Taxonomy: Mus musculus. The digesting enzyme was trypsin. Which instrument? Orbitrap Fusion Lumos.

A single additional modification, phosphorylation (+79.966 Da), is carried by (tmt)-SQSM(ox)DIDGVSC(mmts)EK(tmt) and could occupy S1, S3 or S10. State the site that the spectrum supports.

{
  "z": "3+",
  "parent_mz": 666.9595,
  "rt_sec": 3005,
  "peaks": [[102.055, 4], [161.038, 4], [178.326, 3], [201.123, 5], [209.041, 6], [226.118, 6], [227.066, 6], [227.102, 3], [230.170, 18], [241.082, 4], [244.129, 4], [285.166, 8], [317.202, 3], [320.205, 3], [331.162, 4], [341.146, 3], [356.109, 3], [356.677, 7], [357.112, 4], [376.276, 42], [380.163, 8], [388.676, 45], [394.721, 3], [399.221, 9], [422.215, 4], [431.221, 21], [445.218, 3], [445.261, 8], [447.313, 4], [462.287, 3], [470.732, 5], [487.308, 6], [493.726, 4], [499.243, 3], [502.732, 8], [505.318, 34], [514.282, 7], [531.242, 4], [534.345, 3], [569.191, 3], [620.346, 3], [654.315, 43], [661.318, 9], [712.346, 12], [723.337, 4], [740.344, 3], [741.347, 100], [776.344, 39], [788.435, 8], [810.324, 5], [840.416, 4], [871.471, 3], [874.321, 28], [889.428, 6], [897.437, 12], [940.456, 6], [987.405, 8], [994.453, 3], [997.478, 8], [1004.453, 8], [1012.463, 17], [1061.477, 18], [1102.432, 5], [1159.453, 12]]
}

The fragment evidence, b1 at 317.202 and b2 at 445.261, agrees with S3 but not with S1. y4 at 741.347, b5 at 874.321 and y7 at 1012.463 can be matched with the modification on S3, but not with it on S10. The modified residue is S3: (tmt)-SQS(ph)M(ox)DIDGVSC(mmts)EK(tmt).

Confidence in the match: firm, 99%
Interpreted peaks:
102.055 immonium E
226.118 int(GVS-H2O)
230.170 whole tag
244.129 int(GVS)
317.202 b1
376.276 y1
445.261 b2
487.308 y2-H2O
505.318 y2
514.282 b3-H3PO4
654.315 y3
661.318 b4-H3PO4
723.337 y4-H2O
741.347 y4
776.344 b5-H3PO4
810.324 b5-CH4SO
840.416 y5
874.321 b5
889.428 b6-H3PO4
897.437 y6
987.405 b6
994.453 y7-H2O
1004.453 b7-H3PO4
1012.463 y7
1061.477 b8-H3PO4
1102.432 b7
1159.453 b8